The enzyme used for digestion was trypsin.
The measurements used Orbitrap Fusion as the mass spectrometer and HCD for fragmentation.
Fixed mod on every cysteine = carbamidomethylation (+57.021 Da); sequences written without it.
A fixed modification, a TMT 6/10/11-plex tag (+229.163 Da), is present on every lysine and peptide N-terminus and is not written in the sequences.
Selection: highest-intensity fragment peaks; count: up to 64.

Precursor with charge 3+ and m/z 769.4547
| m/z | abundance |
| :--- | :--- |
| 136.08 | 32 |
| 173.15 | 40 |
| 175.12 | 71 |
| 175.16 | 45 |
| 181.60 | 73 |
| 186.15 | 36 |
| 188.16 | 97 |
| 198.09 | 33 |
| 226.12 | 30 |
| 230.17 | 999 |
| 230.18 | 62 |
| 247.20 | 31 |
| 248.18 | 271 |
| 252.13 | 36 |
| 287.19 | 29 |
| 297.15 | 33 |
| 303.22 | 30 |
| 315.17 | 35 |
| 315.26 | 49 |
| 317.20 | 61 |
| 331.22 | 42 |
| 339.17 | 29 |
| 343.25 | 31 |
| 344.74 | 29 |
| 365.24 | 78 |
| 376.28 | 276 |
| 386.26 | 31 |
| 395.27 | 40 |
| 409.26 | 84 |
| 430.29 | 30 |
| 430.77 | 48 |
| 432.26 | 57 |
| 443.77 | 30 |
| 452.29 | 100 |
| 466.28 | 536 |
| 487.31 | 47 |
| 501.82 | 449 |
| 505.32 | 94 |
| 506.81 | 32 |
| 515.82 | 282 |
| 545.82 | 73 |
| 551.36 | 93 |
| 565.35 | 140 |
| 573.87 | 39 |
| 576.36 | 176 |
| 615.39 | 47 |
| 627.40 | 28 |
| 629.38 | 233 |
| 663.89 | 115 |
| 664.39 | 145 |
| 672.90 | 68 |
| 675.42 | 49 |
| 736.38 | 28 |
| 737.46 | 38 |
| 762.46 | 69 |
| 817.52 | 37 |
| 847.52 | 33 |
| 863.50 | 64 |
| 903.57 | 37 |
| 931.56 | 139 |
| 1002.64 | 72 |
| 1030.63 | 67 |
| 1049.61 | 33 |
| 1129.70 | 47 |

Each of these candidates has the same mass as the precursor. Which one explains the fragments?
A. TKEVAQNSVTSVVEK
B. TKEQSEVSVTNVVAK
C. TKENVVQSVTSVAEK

TKENVVQSVTSVAEK, option C. Looking at matched b and y ions, we get 6 for A, 6 for B and 20 for C.

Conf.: 0.99
Assigned peaks: y1 (376.28), y2 (505.32), y3 (576.36), y4 (675.42), y5 (762.46), y6 (863.50), y6 2+ (432.26), y8 (1049.61), b1 (331.22), b2 2+ (344.74), b3 (817.52), b3 2+ (409.26), b4 (931.56), b4 2+ (466.28), b5 (1030.63), b5 2+ (515.82), b6 (1129.70), b6 2+ (565.35), b7 2+ (629.38), b8 2+ (672.90), y2-H2O (487.31), b5-H2O 2+ (506.81), b8-H2O 2+ (663.89), a1 (303.22), a4 (903.57), a5 (1002.64), int VQS-H2O (297.15), int VQS (315.17), cleaved tag (230.17), b8-H2O 2+ M+1 (664.39)